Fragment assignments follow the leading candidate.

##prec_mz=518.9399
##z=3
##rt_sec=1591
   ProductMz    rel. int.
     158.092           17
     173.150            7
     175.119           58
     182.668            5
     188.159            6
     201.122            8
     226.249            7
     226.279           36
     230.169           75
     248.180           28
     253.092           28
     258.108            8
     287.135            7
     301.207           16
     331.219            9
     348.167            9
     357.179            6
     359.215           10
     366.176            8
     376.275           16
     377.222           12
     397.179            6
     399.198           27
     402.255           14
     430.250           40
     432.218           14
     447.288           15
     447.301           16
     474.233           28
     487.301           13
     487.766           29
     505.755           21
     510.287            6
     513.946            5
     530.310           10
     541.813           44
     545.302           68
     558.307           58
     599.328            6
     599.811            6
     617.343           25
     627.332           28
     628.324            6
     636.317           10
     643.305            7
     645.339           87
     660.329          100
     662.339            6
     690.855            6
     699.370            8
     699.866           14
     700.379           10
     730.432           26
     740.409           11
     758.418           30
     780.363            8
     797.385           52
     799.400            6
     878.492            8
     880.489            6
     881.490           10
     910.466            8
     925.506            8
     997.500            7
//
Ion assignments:
- 175.119: y1 +R
- 432.218: y3 +QE
- 545.302: y4 +L
- 660.329: y5 +D
- 797.385: y6 +H
- 399.198: y6 2+
- 910.466: y7 +L
- 997.500: y8 +S
- 301.207: b1 +[+229.1629]-A
- 430.250: b2 +E
- 558.307: b3 +Q
- 645.339: b4 +S
- 758.418: b5 +L
- 505.755: b7 2+ +HD
- 690.855: b10 2+ +LQE
- 158.092: y1-NH3
- 287.135: y2-NH3
- 643.305: y5-NH3
- 780.363: y6-NH3
- 627.332: b4-H2O
- 740.409: b5-H2O
- 402.255: a2
- 530.310: a3
- 617.343: a4
- 201.122: int. SL
- 253.092: int. HD
- 258.108: int. EQ
- 366.176: int. LHD
- 230.169: intact tag
Proposed peptides:
1) [+229.1629]-AEQSLHDLQER (0.99)
Mods: a TMT 6/10/11-plex tag on the N-terminus
Monoisotopic mass: 1553.8001 Da
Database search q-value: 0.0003
Order not shown by the fragments: Q9-E10

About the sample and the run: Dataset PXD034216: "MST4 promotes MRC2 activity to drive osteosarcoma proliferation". Biological source: Homo sapiens. The sample: strain: SaOS-2; material: osteosarcoma cells; tmt mix: MST4 overexpression and empty vector control, three replicates each. The enzyme used for digestion was trypsin. Mass spectrometer Orbitrap Fusion, fragmentation HCD.